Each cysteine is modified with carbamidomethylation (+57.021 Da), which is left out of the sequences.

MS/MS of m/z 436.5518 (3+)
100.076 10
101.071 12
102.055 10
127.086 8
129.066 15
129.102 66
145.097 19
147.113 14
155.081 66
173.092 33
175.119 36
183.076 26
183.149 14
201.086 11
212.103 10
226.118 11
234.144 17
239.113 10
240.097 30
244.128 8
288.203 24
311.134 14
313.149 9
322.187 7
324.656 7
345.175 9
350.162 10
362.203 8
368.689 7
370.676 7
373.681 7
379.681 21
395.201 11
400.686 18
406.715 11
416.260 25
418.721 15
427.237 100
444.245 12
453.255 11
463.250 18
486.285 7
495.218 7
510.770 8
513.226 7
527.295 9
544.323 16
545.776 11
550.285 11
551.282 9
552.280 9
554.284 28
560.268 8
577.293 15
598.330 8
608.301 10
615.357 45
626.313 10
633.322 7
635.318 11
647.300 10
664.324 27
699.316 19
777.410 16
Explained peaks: 101.071: immonium Q, 102.055: a(1), 129.102: y(1)-18, 147.113: y(1), 173.092: a(2), 183.076: b(2)-18, 201.086: b(2), 234.144: y(2), 345.175: y(3)-17, 362.203: y(3), 444.245: y(8)-18^2, 453.255: y(8)^2, 463.250: y(4), 510.770: y(9)^2, 513.226: b(5)-18, 545.776: y(10)-17^2, 554.284: y(10)^2, 560.268: y(5)-17, 577.293: y(5), 626.313: b(6)-18, 647.300: y(6)-17, 664.324: y(6), 777.410: y(7)
Putative peptide: EASDKLSNTQSK - high
Modifications: none
Formula: C52H90N16O23
Mass error: -2.2 ppm
Share of listed intensity explained: 36%
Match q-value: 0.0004
Neutral mass: 1306.634 Da

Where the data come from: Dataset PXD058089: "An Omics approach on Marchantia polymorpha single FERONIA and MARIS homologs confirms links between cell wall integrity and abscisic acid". Organism: Marchantia polymorpha. Sample details: run type: fraction series; material: thallus with rhizoids; pooled conditions: Tak-1, Tak-2, Mpfer-1, Mpmri-1; extract: strong cation exchange fractionation; fraction: SCX fraction 5. Peptides were generated by digestion with trypsin. Spectra from Q Exactive Plus, fragmentation method HCD.